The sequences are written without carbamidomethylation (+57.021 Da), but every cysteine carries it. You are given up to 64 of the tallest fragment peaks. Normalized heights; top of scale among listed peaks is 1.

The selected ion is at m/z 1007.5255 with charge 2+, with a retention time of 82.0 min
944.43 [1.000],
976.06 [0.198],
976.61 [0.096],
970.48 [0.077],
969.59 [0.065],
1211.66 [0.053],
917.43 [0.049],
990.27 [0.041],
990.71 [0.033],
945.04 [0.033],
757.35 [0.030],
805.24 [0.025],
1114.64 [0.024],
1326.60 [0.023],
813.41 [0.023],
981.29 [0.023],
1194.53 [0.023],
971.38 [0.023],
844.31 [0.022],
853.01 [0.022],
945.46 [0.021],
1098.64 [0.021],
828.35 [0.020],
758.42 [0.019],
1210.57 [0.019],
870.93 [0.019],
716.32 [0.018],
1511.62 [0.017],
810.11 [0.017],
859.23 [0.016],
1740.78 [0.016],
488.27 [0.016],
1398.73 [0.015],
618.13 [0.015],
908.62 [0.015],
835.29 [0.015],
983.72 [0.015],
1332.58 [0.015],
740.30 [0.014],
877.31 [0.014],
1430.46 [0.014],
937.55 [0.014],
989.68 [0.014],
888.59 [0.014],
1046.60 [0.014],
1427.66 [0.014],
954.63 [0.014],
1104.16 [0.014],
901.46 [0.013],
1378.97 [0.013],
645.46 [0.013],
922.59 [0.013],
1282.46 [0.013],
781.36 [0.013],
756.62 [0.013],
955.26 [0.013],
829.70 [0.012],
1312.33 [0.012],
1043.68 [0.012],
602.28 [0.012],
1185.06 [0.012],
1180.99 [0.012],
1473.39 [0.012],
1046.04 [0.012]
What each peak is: 757.35 [y7]; 758.42 [y7 isotope]; 917.43 [b8]; 969.59 [y9]; 1114.64 [a10]
Interpretation: LM[Oxidation]EGELDLKPDLGVNVQK [very likely]
Source protein: Uncharacterized protein (AB1Y20_000018, A0AB34K4N4); Position in protein: 239-256; Protein's organism: Prymnesium parvum; Neutral mass: 2013.036 Da; Stretches of unproven order: L1-L8, P10-D11, L12-K18

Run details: Derived from Prymnesium parvum. The digest was prepared with trypsin. Instrument: Orbitrap Fusion; fragmentation: CID. The fragment scans are low resolution (about ±0.5 m/z).